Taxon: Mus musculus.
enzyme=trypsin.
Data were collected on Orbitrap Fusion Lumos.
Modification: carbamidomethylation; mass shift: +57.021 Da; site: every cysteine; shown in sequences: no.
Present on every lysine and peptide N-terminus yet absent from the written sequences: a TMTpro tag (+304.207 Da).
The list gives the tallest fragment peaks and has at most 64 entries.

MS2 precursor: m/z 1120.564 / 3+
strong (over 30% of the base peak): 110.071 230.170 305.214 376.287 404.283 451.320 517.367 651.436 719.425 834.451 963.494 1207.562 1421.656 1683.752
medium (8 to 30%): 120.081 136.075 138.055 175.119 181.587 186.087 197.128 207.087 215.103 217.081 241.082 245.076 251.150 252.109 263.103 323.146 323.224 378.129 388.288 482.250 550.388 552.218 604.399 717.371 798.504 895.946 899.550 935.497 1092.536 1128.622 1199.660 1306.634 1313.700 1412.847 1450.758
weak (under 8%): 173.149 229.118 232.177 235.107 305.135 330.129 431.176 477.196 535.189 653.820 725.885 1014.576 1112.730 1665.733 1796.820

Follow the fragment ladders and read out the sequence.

The neutral mass is 3358.670 Da for the 3+ precursor at m/z 1120.564.

y ions: C-terminus first, starting mass water plus a proton (19.018):
y1 451.320: +432.302 = K(+304.21)
y2 550.388: +99.068 = V
y3 651.436: +101.048 = T
y4 798.504: +147.068 = F
y5 899.550: +101.046 = T
y6 1014.576: +115.026 = D
y7 1128.622: +114.046 = N
y8 1199.660: +71.038 = A
y9 1313.700: +114.040 = N
y10 1450.758: +137.058 = H
From the last y ion up to MH+: 1908.92 = an unassigned stretch

b ions read from the N-terminal end; the starting point is a proton (1.007):
b1 404.283: +403.276 = V with the terminal +304.21
b2 517.367: +113.084 = L/I
b3 604.399: +87.032 = S
b4 719.425: +115.026 = D
b5 834.451: +115.026 = D
b6 963.494: +129.043 = E
b7 1092.536: +129.042 = E
b8 1207.562: +115.026 = D
b9 1306.634: +99.072 = V
b10 1421.656: +115.022 = D
b12 1683.752: +262.096 = maybe D + F, or M + M; order not shown

Across the two ladders, b 1683.752 to the complement of y 1450.758: 226.17 = tentatively L/I + L/I

The steps fix VLSDDEEDVD<262.096><226.17>HNANDTFTVK, where a mass stands for residues that they leave open. L is written for L/I.

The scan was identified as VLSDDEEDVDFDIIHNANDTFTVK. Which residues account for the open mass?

The gap of 262.096 is FD, calculated 262.095.
The gap of 226.17 is II, calculated 226.168.
The peptide's calculated mass is 3358.670 Da.

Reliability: near certain
Assignments:
451.320 → y_1 +K
550.388 → y_2 +V
651.436 → y_3 +T
798.504 → y_4 +F
899.550 → y_5 +T
1014.576 → y_6 +D
1128.622 → y_7 +N
1199.660 → y_8 +A
1313.700 → y_9 +N
1450.758 → y_10 +H
725.885 → y_10^2
404.283 → b_1 +V
517.367 → b_2 +L
604.399 → b_3 +S
719.425 → b_4 +D
834.451 → b_5 +D
963.494 → b_6 +E
1092.536 → b_7 +E
1207.562 → b_8 +D
1306.634 → b_9 +V
1421.656 → b_10 +D
1683.752 → b_12 +FD
717.371 → y_10-NH3^2
1665.733 → b_12-H2O
376.287 → a_1
935.497 → a_6
186.087 → internal-NA
215.103 → internal-DV
217.081 → internal-DT
229.118 → internal-DI
235.107 → internal-DF-CO
245.076 → internal-DE
251.150 → internal-IH
252.109 → internal-HN
263.103 → internal-DF
323.146 → internal-HNA
330.129 → internal-DVD
378.129 → internal-DFD
431.176 → internal-LSDD
477.196 → internal-DVDF
110.071 → Imm-H
120.081 → Imm-F
305.214 → tag ion